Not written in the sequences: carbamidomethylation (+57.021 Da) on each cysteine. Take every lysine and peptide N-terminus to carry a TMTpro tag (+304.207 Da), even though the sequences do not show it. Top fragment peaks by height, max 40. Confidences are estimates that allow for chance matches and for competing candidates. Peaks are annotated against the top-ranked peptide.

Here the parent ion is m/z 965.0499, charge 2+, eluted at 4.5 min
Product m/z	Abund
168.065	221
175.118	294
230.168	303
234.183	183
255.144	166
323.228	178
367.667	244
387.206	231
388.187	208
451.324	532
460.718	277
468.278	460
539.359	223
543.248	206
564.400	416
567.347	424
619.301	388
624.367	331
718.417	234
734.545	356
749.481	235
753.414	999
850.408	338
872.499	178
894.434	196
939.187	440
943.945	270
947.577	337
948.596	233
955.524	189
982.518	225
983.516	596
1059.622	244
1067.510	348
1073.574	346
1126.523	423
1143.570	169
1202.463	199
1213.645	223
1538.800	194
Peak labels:
mz,ion
451.324,y1
564.400,y2
749.481,y4
947.577,y6
468.278,b1
567.347,b2
624.367,b3
753.414,b4
982.518,b6
539.359,a2
Candidate: YVGETQPTGQIK
Probability correct: 99%
Next best: -
Elemental formula: C74[13C]14H143N17[15N]4O26; Calculated monoisotopic mass: 1928.0864 Da; Intensity explained: 34%; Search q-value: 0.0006; Source protein: Deoxynucleoside triphosphate triphosphohydrolase SAMHD1 (SAMHD1, Q9Y3Z3); Taxon: Homo sapiens; Neutral mass: 1928.085 Da; Stretches of unproven order: T5-Q6, P7-T8, G9-Q10

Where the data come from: Organism: Homo sapiens. Conditions of this sample: run type: fraction series; material: spinal cord tissue; extract: high-pH reversed-phase peptide fraction; fraction: 86. Digest: trypsin. Acquisition: HCD on Orbitrap Astral.